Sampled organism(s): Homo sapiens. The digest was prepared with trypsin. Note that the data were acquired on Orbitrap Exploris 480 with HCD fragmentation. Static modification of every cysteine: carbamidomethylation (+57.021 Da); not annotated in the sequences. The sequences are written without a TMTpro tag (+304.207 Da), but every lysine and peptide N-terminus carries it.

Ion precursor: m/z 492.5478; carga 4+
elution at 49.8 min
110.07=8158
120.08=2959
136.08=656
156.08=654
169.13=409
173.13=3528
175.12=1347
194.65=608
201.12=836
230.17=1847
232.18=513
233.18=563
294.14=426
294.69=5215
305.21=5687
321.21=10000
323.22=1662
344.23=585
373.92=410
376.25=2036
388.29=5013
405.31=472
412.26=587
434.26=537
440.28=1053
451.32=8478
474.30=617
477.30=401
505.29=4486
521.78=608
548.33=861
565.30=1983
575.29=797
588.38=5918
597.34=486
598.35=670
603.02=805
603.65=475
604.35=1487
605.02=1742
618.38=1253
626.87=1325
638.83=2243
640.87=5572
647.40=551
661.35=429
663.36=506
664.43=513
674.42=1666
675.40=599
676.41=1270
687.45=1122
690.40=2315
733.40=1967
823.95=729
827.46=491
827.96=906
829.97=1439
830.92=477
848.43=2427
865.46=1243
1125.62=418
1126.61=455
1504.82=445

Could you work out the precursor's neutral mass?
The m/z less the proton mass (1.00728), all multiplied by 4, is 1966.162 Da.

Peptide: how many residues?
9 residues in total.

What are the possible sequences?
* AELN(deam)DKVHK - 99%

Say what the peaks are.
451.32 y1
110.07 imm H
588.38 y2
305.21 tag ion
640.87 b6 2+
294.69 y2 2+
505.29 b2
848.43 b5
690.40 b7 2+
376.25 b1
733.40 b4
618.38 b3
687.45 y3
548.33 int. DK
675.40 y6 2+
412.26 y5 3+
344.23 y3 2+
647.40 int. DKV
663.36 int. N(deam)DK
373.92 y4 3+
477.30 a2